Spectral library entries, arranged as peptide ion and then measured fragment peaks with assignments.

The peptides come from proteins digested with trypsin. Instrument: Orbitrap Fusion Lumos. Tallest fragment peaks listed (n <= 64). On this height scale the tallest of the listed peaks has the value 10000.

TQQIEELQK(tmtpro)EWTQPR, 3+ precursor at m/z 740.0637
119.0813,3537
195.0760,2012
212.1025,695 <b2-H2O>
214.1547,1097
226.8214,1604
230.1130,6552 <b2>
232.1764,780
247.1392,615
255.1447,980 <y2-NH3>
259.0916,709 <internal-EE>
272.1710,2190 <y2>
280.0924,544
305.2146,797 <whole tag>
323.2248,939
340.1606,506 <b3-H2O>
341.1447,1236 <b3-NH3>
353.1810,700 <internal-QIE-H2O>
354.1650,649
358.1715,4197 <b3>
371.1919,577 <internal-QIE>
388.2872,1143
400.2301,1167 <y3>
451.3200,1490
471.2556,622 <b4>
483.2072,522
501.2771,2034 <y4>
521.2979,1080
607.4091,805
624.8535,3171 <y7++>
657.6921,863
679.8770,755 <y8-H2O++>
680.3721,827 <y8-NH3++>
687.3560,3587 <y5>
688.8824,4055 <y8++>
700.3773,596
745.4245,4205 <y9++>
800.9412,733 <y10-H2O++>
809.9453,4171 <y10++>
816.3979,2899 <y6>
865.4618,1493 <y11-H2O++>
874.4666,10000 <y11++>
931.0080,6463 <y12++>
932.5338,608
986.0323,1851 <y13-H2O++>
986.5276,3234 <y13-NH3++>
995.0378,4861 <y13++>
1061.5804,555
1089.5603,539
1217.6234,833
1248.7017,728 <y7>
1330.7064,1062
1376.7606,493 <y8>
1458.7531,541
1459.7478,1147
1570.7738,791
1587.7919,1396
1588.7917,3066
1700.8798,1011 <b11-NH3>
1701.8760,2202
1810.9336,631
1811.9170,1169
1812.9126,1418
1828.9419,938
1829.9321,1858
Confidence: 99%

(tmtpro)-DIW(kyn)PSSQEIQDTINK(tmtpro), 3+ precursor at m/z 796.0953
226.8255,6052
230.1687,914
258.1066,516 <internal-QE>
288.2010,2138
305.2139,1159 <whole tag>
327.1281,1096 <internal-SQE-H2O>
345.1389,805 <internal-SQE>
362.2009,551
376.2527,531
388.2874,1111
400.1797,612 <internal-PSSQ>
410.7283,560
418.2975,535
420.2398,2679 <b1>
451.3183,5237 <y1>
479.7484,651
489.3334,1054
490.2592,845
505.3272,545 <a2>
529.2235,1719 <internal-PSSQE>
533.3235,2621 <b2>
548.3326,861 <y2-NH3>
550.3497,4338
564.4014,3387
565.3592,9578 <y2>
599.7833,567
605.2834,709
617.3053,879
620.3732,1253
626.3083,3158
633.4271,822
644.4611,955
678.4437,1952 <y3>
719.4431,1018
723.3959,10000 <b3>
747.4738,2312
779.4907,2360 <y4>
876.5092,758 <y5-H2O>
894.5167,2351 <y5>
896.4650,2174
897.4665,2641
907.4809,1774 <b5>
928.5446,971
930.5387,716
976.5032,627 <b6-H2O>
994.5145,1250 <b6>
1005.5494,640 <y6-NH3>
1022.5798,1329 <y6>
1059.5266,1804
1060.5280,1885
1102.6206,704
1122.5671,577 <b7>
1173.6093,1206
1174.5972,751
1251.6128,1997 <b8>
1273.5636,480
1364.6868,533 <b9>
1365.7010,742 <b9 13C>
1430.7463,1019
1431.7316,563
1432.7303,743
1435.7670,1067
1436.7531,604
2365.7375,526
Confidence: 90%